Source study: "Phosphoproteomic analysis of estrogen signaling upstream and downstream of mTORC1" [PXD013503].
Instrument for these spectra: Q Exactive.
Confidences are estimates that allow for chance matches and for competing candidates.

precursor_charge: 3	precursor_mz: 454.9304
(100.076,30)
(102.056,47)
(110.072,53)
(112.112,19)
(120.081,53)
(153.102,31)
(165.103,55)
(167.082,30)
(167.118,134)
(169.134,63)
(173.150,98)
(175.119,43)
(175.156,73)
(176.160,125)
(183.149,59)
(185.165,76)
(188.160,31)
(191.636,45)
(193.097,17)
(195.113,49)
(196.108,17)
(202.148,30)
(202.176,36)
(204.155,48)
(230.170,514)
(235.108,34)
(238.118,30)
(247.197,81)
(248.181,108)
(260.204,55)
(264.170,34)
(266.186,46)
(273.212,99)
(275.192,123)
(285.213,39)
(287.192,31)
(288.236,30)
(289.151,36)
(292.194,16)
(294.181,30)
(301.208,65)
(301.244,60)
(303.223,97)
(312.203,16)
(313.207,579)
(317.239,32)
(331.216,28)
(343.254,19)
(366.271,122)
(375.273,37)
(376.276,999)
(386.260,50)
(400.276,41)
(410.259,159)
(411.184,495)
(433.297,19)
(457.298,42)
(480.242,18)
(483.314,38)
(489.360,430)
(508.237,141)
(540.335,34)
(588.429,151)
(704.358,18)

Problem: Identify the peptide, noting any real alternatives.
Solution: [+229.1629]-T[+79.9663]HVQVIK[+229.1629], probability 90%

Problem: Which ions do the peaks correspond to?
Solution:
  376.276 y1
  230.170 whole tag
  411.184 b1
  489.360 y2
  588.429 y3
  110.072 imm H

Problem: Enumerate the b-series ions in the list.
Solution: b1.

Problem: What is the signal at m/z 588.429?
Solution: mz=588.429; ion=y3; description=the last 3 residues (VIK), charge 1+

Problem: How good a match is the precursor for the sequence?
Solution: Error in ppm: -10.6 (calculated m/z 454.9352).

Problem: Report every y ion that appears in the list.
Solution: y1, y2 and y3.